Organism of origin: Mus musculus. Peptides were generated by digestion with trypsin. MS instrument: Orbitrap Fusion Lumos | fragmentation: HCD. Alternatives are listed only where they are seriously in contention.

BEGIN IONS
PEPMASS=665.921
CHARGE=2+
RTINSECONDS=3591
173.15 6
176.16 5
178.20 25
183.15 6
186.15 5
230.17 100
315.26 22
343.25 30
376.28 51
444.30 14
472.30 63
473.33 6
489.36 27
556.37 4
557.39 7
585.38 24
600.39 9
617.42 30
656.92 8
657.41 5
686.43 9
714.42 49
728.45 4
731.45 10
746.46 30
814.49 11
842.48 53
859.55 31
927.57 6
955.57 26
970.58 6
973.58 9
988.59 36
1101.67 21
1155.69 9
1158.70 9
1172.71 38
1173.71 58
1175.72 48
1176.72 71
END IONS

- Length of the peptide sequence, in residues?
  7 amino acid residues.

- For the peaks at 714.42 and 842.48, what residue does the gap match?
  Between the peaks lies a gap of 128.06, matching glutamine (Q), for which the residue mass is 128.06.

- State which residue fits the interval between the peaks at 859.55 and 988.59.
  Observed difference: 129.04. Matching residue: glutamate (E). Residue mass: 129.04.

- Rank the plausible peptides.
  * [+229.1629]-LELEQLK[+229.1629] 99%

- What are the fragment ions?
  376.28  y1
489.36  y2
617.42  y3
746.46  y4
859.55  y5
988.59  y6
343.25  b1
472.30  b2
585.38  b3
714.42  b4
842.48  b5
955.57  b6
600.39  y3-NH3
728.45  y4-H2O
970.58  y6-H2O
315.26  a1
444.30  a2
557.39  a3
686.43  a4
814.49  a5
927.57  a6
656.92  parent-H2O^2
657.41  parent-NH3^2
230.17  intact tag